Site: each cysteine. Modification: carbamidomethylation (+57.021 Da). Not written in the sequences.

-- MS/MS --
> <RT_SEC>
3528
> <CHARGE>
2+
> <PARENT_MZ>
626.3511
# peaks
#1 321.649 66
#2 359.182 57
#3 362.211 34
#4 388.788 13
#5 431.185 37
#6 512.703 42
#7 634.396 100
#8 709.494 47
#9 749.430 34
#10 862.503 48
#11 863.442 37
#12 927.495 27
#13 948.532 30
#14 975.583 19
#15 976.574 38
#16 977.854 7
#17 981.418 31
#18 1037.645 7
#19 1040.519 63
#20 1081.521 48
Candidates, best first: {"FELIDFLINK": "probable"}
Mods: none; Chemical formula: C61H94N12O16; Error: -2.7 ppm; Bond coverage: 4 of 9; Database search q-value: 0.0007; Order not fixed by the main ion series: F1-E2, F6-K10
Labelled peaks: 362.21 is a3 | 634.40 is y5 | 749.43 is y6 | 862.50 is y7 | 975.58 is y8

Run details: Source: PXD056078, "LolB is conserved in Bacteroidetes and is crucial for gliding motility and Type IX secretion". The sample analysed here came from Flavobacterium johnsoniae. Digested with trypsin. MS instrument: timsTOF Pro.